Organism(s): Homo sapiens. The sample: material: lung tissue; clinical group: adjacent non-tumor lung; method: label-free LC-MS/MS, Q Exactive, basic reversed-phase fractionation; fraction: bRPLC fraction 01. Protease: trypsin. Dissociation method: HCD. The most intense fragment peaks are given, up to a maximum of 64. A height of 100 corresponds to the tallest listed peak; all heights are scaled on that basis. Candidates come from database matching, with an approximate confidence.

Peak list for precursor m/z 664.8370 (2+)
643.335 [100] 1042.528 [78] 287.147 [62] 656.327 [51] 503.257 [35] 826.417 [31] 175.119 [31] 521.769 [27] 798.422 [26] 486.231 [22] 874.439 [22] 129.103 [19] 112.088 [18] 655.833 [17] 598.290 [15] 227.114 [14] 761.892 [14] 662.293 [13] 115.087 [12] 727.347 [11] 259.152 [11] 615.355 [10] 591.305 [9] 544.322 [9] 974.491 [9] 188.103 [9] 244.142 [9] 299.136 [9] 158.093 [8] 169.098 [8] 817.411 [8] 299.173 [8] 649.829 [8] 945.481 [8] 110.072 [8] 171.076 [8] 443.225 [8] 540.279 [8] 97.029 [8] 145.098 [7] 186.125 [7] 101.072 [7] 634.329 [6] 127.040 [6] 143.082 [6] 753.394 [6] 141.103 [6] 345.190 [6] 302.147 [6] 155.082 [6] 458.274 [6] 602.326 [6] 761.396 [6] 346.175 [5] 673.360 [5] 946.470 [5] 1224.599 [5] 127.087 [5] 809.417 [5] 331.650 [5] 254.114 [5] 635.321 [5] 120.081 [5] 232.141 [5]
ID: [Carbamyl]-SRPAGGSAVPSSGR (prob. 99%)
Mods: carbamylation on the N-terminus | Elemental formula: C52H89N21O20 | Explained intensity: 55% | Protein match: Tensin-1 (TNS1, Q9HBL0) | Precursor neutral mass: 1327.659 Da
Labelled peaks:
m/z 112.09: Imm-R-NH3
m/z 141.10: PA-CO internal
m/z 158.09: y1-NH3
m/z 169.10: PA internal
m/z 175.12: y1
m/z 232.14: y2
m/z 259.15: a2
m/z 287.15: b2
m/z 302.15: y3-NH3
m/z 486.23: y5-NH3
m/z 503.26: y5
m/z 521.77: y12++
m/z 591.31: y13-NH3++
m/z 602.33: y6
m/z 655.83: parent-H2O++
m/z 656.33: parent-NH3++
m/z 673.36: y7
m/z 727.35: b8
m/z 798.42: a9
m/z 817.41: y9
m/z 826.42: b9
m/z 874.44: y10
m/z 945.48: y11
m/z 1042.53: y12